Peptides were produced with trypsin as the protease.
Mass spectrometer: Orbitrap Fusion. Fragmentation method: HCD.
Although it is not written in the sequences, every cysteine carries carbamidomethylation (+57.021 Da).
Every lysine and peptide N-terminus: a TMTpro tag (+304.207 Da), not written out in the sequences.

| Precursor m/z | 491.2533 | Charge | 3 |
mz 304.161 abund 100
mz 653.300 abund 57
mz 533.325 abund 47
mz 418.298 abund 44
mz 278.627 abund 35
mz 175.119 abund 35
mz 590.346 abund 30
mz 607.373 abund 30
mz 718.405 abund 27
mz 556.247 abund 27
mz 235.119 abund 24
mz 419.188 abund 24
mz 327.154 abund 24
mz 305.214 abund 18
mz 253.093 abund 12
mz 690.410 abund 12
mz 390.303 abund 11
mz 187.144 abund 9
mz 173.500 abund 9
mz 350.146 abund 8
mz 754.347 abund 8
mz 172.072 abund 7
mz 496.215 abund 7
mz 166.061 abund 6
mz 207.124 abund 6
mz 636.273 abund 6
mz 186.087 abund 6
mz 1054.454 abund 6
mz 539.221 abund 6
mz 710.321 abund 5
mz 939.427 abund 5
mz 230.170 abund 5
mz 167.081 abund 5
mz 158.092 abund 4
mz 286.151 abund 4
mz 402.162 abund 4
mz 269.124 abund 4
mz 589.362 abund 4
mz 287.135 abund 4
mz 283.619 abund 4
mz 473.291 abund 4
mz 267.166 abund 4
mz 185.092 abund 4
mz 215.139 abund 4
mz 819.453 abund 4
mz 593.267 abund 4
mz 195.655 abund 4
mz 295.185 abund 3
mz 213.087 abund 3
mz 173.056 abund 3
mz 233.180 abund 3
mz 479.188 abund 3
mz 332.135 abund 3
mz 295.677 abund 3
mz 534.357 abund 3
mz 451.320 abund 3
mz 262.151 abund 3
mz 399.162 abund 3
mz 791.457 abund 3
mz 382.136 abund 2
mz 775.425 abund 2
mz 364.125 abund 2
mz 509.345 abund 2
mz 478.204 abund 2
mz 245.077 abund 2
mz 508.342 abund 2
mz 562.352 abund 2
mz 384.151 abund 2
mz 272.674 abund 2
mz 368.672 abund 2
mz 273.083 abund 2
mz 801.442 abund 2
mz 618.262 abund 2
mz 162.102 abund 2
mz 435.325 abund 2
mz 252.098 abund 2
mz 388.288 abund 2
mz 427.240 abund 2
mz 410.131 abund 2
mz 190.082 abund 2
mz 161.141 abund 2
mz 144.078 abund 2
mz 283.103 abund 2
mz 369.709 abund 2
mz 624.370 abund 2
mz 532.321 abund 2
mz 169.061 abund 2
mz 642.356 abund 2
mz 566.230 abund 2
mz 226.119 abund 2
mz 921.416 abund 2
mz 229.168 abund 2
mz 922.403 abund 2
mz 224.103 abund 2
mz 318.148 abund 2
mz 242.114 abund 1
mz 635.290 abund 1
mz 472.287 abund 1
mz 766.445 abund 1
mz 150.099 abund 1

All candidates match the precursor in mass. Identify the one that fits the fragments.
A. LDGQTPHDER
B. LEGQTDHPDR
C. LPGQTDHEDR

A
b and y ions that find a matching peak: 15 for A, 3 for B and 6 for C.

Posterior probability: 99%
Ion assignments:
175.119,y1
304.161,y2
419.188,y3
556.247,y4
278.627,y4(2+)
653.300,y5
327.154,y5(2+)
754.347,y6
939.427,y8
1054.454,y9
418.298,b1
533.325,b2
590.346,b3
718.405,b4
819.453,b5
158.092,y1-17
286.151,y2-18
287.135,y2-17
402.162,y3-17
539.221,y4-17
635.290,y5-18
636.273,y5-17
318.148,y5-18(2+)
368.672,y6-18(2+)
921.416,y8-18
922.403,y8-17
801.442,b5-18
390.303,a1
562.352,a3
690.410,a4
791.457,a5
173.056,int DG
186.087,int GQ
207.124,int PH-28
235.119,int PH
245.077,int DE
253.093,int HD
350.146,int PHD
364.125,int HDE-18
382.136,int HDE
479.188,int PHDE
305.214,intact tag